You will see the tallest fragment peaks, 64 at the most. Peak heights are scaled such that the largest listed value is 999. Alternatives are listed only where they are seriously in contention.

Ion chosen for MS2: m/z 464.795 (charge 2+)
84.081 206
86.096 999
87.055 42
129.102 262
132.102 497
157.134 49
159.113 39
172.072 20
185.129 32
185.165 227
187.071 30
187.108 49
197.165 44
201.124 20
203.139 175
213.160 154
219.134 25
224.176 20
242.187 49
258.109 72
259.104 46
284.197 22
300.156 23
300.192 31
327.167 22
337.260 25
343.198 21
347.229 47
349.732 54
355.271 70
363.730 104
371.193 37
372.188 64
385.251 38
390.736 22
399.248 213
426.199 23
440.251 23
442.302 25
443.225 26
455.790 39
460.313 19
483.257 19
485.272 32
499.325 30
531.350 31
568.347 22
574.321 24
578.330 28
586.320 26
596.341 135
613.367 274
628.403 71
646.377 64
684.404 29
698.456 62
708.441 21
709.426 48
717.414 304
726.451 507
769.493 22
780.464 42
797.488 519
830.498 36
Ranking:
1. KLLSGNLAL, probability 0.99
Elemental formula: C42H77N11O12
Theoretical neutral mass: 927.5753 Da
Bonds covered: 7 of 8
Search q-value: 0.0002
Protein match: Transmembrane protein 177 (TMEM177, Q53S58)
Residues: 252-260
Order not fixed by the main ion series: K1-L2
Fragment assignments:
84.081 206 immonium K-NH3
86.096 999 immonium L/I
87.055 42 immonium N
129.102 262 unknown
132.102 497 y1
157.134 49 unknown
159.113 39 unknown
172.072 20 int(GN)
185.129 32 y2-H2O
185.165 227 unknown
187.071 30 unknown
187.108 49 unknown
197.165 44 unknown
201.124 20 int(LS)
203.139 175 y2
213.160 154 unknown
219.134 25 unknown
224.176 20 b2-H2O
242.187 49 b2
258.109 72 unknown
259.104 46 int(SGN)
284.197 22 unknown
300.156 23 unknown
300.192 31 unknown
327.167 22 unknown
337.260 25 b3-H2O
343.198 21 unknown
347.229 47 unknown
349.732 54 unknown
355.271 70 b3
363.730 104 b7(2+)
371.193 37 unknown
372.188 64 int(LSGN)
385.251 38 unknown
390.736 22 b8-NH3(2+)
399.248 213 b8(2+)
426.199 23 unknown
440.251 23 unknown
442.302 25 b4
443.225 26 unknown
455.790 39 precursor-H2O(2+)
460.313 19 unknown
483.257 19 unknown
485.272 32 unknown
499.325 30 b5
531.350 31 unknown
568.347 22 unknown
574.321 24 y6
578.330 28 unknown
586.320 26 unknown
596.341 135 b6-NH3
613.367 274 b6
628.403 71 unknown
646.377 64 unknown
684.404 29 unknown
698.456 62 a7
708.441 21 b7-H2O
709.426 48 b7-NH3
717.414 304 unknown
726.451 507 b7
769.493 22 a8
780.464 42 b8-NH3
797.488 519 b8
830.498 36 unknown
Apparently also in the isolation window: VLADALKSI [z=2] - b2 213.160, y2 219.134, b3 284.197, y3 347.229, y4 460.313, y5 531.350, y6 646.377, y7 717.414, y8 830.498

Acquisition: Species of origin: Homo sapiens. The sample: run type: fraction series; strain: SK-N-MC expressing HLA-A*02:01; material: cells; health: Ewing sarcoma; treatment: interferon gamma; dose: 100 IU/mL; time: 24 h; extract: HLA class I peptides (bb7.2 immunoprecipitation); fraction: 3. The experiment did not involve protease digestion of the sample. MS instrument: Orbitrap Fusion | fragmentation: HCD.